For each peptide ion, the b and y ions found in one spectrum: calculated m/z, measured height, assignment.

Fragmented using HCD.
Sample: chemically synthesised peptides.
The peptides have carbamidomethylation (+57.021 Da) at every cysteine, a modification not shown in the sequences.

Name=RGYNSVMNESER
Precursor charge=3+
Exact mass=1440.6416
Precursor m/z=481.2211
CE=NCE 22
m/z	Rel. Int.	assignment
175.119	300	y1
289.638	1400	b5 2+
304.162	200	y2
317.643	500	y5 2+
339.172	1000	b6 2+
377.193	100	b3
383.163	2200	y6 2+
391.194	1899	y3
404.692	200	b7 2+
432.698	200	y7 2+
476.214	100	y8 2+
491.236	1200	b4
520.236	1899	y4
526.235	500	b9 2+
578.268	8701	b5
634.279	6802	y5
677.337	6602	b6
765.320	10000	y6
808.377	1100	b7
864.388	300	y7
922.420	200	b8

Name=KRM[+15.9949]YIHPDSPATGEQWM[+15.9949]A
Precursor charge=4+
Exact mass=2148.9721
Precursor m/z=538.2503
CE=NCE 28
m/z	Rel. Int.	assignment
237.090	1899	y2
353.180	300	b8 3+
382.190	800	b9 3+
414.541	1500	b10 3+
423.170	1300	y3
432.239	200	b3
438.220	400	b11 3+
471.903	300	b12 3+
529.266	2100	b8 2+
533.924	1000	b14 3+
551.228	500	y4
572.782	6802	b9 2+
638.637	500	b16 3+
656.827	10000	b11 2+
707.351	1899	b12 2+
735.862	1600	b13 2+
800.383	1200	b14 2+
838.340	500	y7
845.445	1000	b6
864.412	1899	b15 2+

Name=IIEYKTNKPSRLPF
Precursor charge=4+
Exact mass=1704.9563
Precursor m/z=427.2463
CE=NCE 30
m/z	Rel. Int.	assignment
166.086	1200	y1
227.175	700	b2
263.139	1801	y2
356.218	100	b3
358.708	3899	y6 2+
376.223	200	y3
396.568	300	y10 3+
422.756	200	y7 2+
450.922	1100	y11 3+
479.777	200	y8 2+
493.937	600	y12 3+
530.301	1700	y9 2+
531.631	3601	y13 3+
594.348	2600	y10 2+
619.356	1600	y5
665.878	200	b11 2+
675.880	5898	y11 2+
716.409	10000	y6
740.401	4800	y12 2+
844.504	300	y7
958.547	500	y8
1059.595	800	y9

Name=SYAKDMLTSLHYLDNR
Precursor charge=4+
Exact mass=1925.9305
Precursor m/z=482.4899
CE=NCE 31
m/z	Rel. Int.	assignment
175.119	700	y1
251.103	2400	b2
273.137	500	y6 3+
283.134	100	b5 2+
289.162	10000	y2
322.140	200	b3
373.524	200	y9 3+
404.189	1500	y3
405.197	200	b7 2+
409.201	5698	y6 2+
465.743	1300	y7 2+
509.259	2900	y8 2+
517.273	3401	y4
535.940	1200	y13 3+
559.619	2000	y14 3+
559.783	8101	y9 2+
565.262	2300	b5
613.973	500	y15 3+
616.325	2000	y10 2+
680.336	8301	y5
681.845	1200	y11 2+
696.302	3701	b6
739.359	4399	y12 2+
803.406	200	y13 2+
809.386	500	b7
817.395	3701	y6
930.479	600	y7
1017.511	700	y8
1118.559	800	y9
1231.643	100	y10

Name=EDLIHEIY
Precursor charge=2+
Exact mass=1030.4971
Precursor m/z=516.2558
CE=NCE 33
m/z	Rel. Int.	assignment
182.081	10000	y1
245.077	1000	b2
295.165	400	y2
358.161	500	b3
561.267	1100	y4
674.351	600	y5
737.346	2800	b6
787.435	400	y6
850.430	400	b7

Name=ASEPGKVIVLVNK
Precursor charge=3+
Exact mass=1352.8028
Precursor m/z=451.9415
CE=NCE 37
m/z	Rel. Int.	assignment
131.081	2800	y2 2+
147.113	2700	y1
159.076	3401	b2
261.156	10000	y2
288.119	200	b3
360.224	4700	y3
473.308	4500	y4
533.853	1400	y10 2+
570.288	200	b6
572.377	4099	y5
669.357	2700	b7
685.461	2900	y6
782.441	600	b8
784.529	2200	y7
912.624	200	y8
969.646	800	y9
1066.698	200	y10

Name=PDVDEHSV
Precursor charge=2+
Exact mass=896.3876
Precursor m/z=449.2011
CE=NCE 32
m/z	Rel. Int.	assignment
118.086	1200	y1
205.118	3101	y2
213.087	10000	b2
312.155	1300	b3
342.177	4900	y3
347.146	4900	b6 2+
390.662	2400	b7 2+
427.182	2800	b4
471.220	2400	y4
556.225	2600	b5
586.247	3201	y5
685.315	3701	y6
693.284	900	b6
800.342	7202	y7

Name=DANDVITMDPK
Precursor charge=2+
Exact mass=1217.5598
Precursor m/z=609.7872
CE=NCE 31
m/z	Rel. Int.	assignment
147.113	500	y1
187.071	2100	b2
244.166	10000	y2
301.114	1100	b3
359.193	1100	y3
416.141	3601	b4
490.233	900	y4
515.210	1000	b5
591.281	4600	y5
628.294	200	b6
704.365	8198	y6
803.433	3301	y7
918.460	2100	y8
1032.503	1300	y9

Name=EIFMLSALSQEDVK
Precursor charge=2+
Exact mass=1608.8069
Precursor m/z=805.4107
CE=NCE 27
m/z	Rel. Int.	assignment
147.113	600	y1
243.134	2200	b2
246.181	600	y2
361.208	500	y3
390.202	3701	b3
490.251	600	y4
521.243	2100	b4
545.293	200	y10 2+
618.309	800	y5
634.327	1000	b5
684.347	600	y12 2+
705.341	4299	y6
721.359	400	b6
792.396	500	b7
818.425	3401	y7
889.463	3301	y8
905.480	400	b8
976.495	10000	y9
992.512	100	b9
1089.579	4700	y10
1220.619	2200	y11
1367.688	1801	y12

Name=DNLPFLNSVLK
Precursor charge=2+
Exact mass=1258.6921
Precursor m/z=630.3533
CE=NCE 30
m/z	Rel. Int.	assignment
147.113	400	y1
230.077	9399	b2
260.197	200	y2
343.161	900	b3
359.265	100	y3
446.297	400	y4
459.276	3000	y8 2+
515.818	700	y9 2+
560.340	700	y5
673.424	900	y6
820.493	1200	y7
917.545	10000	y8
1030.630	500	y9

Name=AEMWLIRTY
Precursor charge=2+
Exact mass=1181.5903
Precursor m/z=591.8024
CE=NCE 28
m/z	Rel. Int.	assignment
182.081	500	y1
201.087	6099	b2
283.129	1000	y2
332.127	2000	b3
426.242	500	y6 2+
439.230	3201	y3
450.742	200	b7 2+
491.763	1200	y7 2+
518.207	1300	b4
552.314	6201	y4
631.291	900	b5
665.398	10000	y5
744.375	200	b6
851.477	8599	y6
900.476	1300	b7
982.518	4900	y7
1001.524	400	b8
1111.560	200	y8